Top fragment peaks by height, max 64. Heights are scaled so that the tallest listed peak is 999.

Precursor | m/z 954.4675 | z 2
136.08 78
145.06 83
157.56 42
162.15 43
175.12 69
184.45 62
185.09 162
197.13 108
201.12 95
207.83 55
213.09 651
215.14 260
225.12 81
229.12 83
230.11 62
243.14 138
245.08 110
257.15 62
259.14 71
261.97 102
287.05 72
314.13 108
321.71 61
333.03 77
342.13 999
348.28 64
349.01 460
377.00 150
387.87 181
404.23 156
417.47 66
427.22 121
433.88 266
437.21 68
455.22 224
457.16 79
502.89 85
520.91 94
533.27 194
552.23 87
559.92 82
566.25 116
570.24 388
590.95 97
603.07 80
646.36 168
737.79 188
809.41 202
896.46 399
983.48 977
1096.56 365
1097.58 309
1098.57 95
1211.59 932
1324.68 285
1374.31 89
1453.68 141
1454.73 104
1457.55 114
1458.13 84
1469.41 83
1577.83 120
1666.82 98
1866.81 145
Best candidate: ELPDEIDISSYIEQTR (very strong, 99%)
Mods: none
Error: +2.3 ppm
Matched intensity: 64%
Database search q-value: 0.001
Neutral mass: 1906.920 Da
Peptide ends: one end was not made by the enzyme
Residues the ladder does not order: E1-L2, P3-D4, Q14-T15
Assigned peaks:
175.12 → y1 +R
404.23 → y3 +QT
533.27 → y4 +E
646.36 → y5 +I
809.41 → y6 +Y
896.46 → y7 +S
983.48 → y8 +S
1096.56 → y9 +I
1211.59 → y10 +D
1324.68 → y11 +I
243.14 → b2 +EL
455.22 → b4 +PD
259.14 → y2-NH3
225.12 → b2-H2O
437.21 → b4-H2O
566.25 → b5-H2O
215.14 → a2
427.22 → a4
185.09 → int PD-CO
201.12 → int IS
213.09 → int PD
229.12 → int ID
230.11 → int QT
245.08 → int DE
342.13 → int PDE
570.24 → int PDEID
136.08 → Imm-Y

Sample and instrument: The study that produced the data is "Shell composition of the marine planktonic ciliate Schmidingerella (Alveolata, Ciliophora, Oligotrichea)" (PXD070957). Conditions of this sample: organism: Schmidingerella; strain: SPMC 176; material: shells; medium: artificial seawater with f/2 medium, fed Heterocapsa triquetra and Isochrysis galbana; extract: proteinase K then trypsin digest. Digestion protease: trypsin. Fragmentation was carried out by HCD, with Q Exactive as the instrument.